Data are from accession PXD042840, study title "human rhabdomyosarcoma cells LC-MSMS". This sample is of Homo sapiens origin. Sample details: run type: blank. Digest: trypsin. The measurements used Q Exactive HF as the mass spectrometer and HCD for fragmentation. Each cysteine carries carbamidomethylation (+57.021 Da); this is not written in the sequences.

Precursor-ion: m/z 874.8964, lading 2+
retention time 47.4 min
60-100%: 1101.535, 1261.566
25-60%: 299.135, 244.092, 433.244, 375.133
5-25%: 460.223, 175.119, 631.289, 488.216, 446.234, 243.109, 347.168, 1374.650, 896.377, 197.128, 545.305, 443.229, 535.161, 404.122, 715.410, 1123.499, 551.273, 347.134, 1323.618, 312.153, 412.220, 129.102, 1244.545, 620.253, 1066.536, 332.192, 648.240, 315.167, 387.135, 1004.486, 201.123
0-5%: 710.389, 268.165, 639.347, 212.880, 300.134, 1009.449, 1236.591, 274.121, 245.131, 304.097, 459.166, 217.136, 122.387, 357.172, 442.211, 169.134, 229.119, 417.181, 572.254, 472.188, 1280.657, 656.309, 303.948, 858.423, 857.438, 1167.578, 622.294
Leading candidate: AGDMICPECGLVVGDR
Estimated confidence: 99%
Not ruled out: none
Chemical formula: C70H117N21O25S3
Calculated mass: 1747.7692 Da
Error: +5.2 ppm
Intensity explained: 60%
Cleavages seen: 10 of 15
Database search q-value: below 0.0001
Protein match: Transcription initiation factor IIB (GTF2B, Q00403)
Residues: 29-44
Organism: Homo sapiens
Measured neutral mass: 1747.778 Da
Order taken from the database: A1-D3, E8-C9, G10-L11, G14-D15
Ion assignments:
175.119: y1
217.136: internal MI-CO
244.092: b3
245.131: internal MI
274.121: internal IC
304.097: internal GDM
347.168: y3
375.133: b4
387.135: internal CPE
417.181: internal GDMI
446.234: y4
460.223: a5
488.216: b5
545.305: y5
551.273: y10++
631.289: y11++
656.309: internal PECGLV
715.410: y7
857.438: y8-H2O
1004.486: y9
1101.535: y10
1244.545: y11-NH3
1261.566: y11
1374.650: y12